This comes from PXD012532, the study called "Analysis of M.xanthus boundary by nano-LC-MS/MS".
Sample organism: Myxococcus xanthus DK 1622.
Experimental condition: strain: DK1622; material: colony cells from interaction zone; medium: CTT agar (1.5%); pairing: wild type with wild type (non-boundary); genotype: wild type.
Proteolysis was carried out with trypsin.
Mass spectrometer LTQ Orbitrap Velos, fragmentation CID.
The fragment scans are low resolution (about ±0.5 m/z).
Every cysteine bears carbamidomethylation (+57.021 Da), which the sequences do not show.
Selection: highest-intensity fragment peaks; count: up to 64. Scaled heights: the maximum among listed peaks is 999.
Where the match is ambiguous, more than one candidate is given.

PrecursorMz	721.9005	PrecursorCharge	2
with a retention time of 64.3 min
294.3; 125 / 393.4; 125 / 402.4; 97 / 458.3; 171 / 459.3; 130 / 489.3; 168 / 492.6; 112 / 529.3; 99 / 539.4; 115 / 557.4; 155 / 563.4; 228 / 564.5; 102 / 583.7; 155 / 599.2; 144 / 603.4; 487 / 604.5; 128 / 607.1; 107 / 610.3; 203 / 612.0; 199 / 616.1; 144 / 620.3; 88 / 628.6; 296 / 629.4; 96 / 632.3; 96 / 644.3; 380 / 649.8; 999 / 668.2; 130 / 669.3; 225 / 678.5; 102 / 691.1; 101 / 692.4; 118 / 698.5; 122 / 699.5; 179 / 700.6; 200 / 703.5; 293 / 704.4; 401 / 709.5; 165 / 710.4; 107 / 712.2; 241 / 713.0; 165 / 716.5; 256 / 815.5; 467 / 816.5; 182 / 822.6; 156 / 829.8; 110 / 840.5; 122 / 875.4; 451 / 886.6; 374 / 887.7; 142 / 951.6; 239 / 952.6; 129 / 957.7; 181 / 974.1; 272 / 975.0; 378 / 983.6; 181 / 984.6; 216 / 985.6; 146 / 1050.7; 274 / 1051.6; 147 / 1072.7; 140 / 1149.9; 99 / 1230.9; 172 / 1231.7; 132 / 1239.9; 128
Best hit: VLGTDAAVLNSGGIR (confident, 99%)
Chemical formula: C61H107N19O21; Monoisotopic mass: 1441.7889 Da; Precursor error: -1.7 ppm; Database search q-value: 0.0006; Organism: Myxococcus xanthus; Residues whose order the peaks leave open: V1-L2, G3-T4, G12-R15
Fragment assignments: 402.4 [y4], 489.3 [y5], 603.4 [y6], 716.5 [y7], 815.5 [y8], 886.6 [y9], 957.7 [y10], 1072.7 [y11], 1230.9 [y13], 616.1 [y13(2+)], 557.4 [b6], 628.6 [b7], 840.5 [b9], 539.4 [b6-H2O], 610.3 [b7-H2O], 709.5 [b8-H2O], 822.6 [b9-H2O], 458.3 [a5], 529.3 [a6], 699.5 [y7-NH3 or a8], 604.5 [y6 isotope], 629.4 [b7 isotope], 816.5 [y8 isotope], 887.7 [y9 isotope], 1231.7 [y13 isotope]